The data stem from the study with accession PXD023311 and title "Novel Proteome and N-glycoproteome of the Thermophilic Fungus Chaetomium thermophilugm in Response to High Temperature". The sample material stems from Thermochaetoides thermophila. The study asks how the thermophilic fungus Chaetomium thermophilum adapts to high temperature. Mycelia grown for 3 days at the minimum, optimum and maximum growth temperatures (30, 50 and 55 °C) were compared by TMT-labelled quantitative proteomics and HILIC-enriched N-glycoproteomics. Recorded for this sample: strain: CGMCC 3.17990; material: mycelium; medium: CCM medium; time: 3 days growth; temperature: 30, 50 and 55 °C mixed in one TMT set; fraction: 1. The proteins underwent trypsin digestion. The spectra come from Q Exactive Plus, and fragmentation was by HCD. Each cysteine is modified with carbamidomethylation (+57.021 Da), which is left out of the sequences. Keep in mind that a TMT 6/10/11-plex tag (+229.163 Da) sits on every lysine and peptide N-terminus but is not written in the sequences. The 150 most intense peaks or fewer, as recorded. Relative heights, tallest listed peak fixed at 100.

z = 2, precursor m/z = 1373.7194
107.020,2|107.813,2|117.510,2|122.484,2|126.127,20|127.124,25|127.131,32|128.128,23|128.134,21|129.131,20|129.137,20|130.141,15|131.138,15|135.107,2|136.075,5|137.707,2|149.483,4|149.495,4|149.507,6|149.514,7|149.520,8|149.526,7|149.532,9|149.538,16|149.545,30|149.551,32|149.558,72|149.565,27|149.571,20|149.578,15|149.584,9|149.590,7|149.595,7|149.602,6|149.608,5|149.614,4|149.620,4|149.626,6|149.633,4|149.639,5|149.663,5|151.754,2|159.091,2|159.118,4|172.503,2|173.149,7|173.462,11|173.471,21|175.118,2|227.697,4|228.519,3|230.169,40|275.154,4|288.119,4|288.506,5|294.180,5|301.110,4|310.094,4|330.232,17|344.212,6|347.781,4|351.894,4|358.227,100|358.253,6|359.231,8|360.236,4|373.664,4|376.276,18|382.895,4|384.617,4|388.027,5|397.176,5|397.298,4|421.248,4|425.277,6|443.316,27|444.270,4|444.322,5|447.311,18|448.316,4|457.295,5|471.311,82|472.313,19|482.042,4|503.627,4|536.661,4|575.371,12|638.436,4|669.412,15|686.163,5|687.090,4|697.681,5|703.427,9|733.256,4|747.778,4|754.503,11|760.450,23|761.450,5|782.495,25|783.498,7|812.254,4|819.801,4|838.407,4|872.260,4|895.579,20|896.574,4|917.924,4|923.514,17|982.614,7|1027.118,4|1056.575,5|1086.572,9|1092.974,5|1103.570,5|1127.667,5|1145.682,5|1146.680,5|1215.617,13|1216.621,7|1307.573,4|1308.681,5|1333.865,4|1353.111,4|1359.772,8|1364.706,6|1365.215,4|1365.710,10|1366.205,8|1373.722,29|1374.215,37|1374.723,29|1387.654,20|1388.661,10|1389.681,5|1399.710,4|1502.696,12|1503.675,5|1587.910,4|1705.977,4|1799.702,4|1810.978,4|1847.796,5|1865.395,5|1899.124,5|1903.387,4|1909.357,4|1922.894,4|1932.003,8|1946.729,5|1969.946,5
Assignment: QIPTILSYVDGDEYYGQQAK - very strong
PTMs: only the fixed ones
Elemental formula: C119[13C]8H194N26[15N]2O39
Calculated mass: 2745.4267 Da
Precursor mass error: -0.9 ppm
Share of listed intensity explained: 59%
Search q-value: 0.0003
Species: Chaetomium thermophilum
Measured neutral mass: 2745.424 Da
Interpreted peaks:
- 358.227: b1+
- 471.311: b2+
- 230.169: whole tag
- 1374.215: p++ isotope
- 127.131: tag reporter
- 1373.722: p++
- 1374.723: p++ 2nd isotope
- 443.316: a2+
- 127.124: tag reporter
- 782.495: b5+
- 760.450: y5+
- 128.128: tag reporter
- 128.134: tag reporter
- 895.579: b6+
- 129.131: tag reporter
- 129.137: tag reporter
- 1387.654: y10+
- 126.127: tag reporter
- 472.313: b2+ isotope
- 376.276: y1+
- 447.311: y2+
- 330.232: a1+
- 923.514: y6+
- 130.141: tag reporter
- 669.412: b4+
- 131.138: tag reporter
- 1215.617: y8+
- 575.371: y3+
- 1502.696: y11+
- 754.503: a5+
- 1388.661: y10+ isotope
- 1365.710: p-H2O++ 2nd isotope
- 703.427: y4+
- 1086.572: y7+
- 1359.772: b10+
- 359.231: b1+ isotope
- 1366.205: p-H2O++ 3rd isotope
- 982.614: b7+
- 1216.621: y8+ isotope
- 783.498: b5+ isotope
- 1364.706: p-H2O++
- 425.277: int IPTI
- 1146.680: b8+ isotope
- 761.450: y5+ isotope
- 1969.946: b15-NH3+
- 444.322: a2+ isotope
- 1127.667: b8-H2O+
- 136.075: immonium Y
- 1145.682: b8+
- 360.236: b1+ 2nd isotope
- 1365.215: p-H2O++ isotope
- 448.316: y2+ isotope
- 917.924: y14-NH3++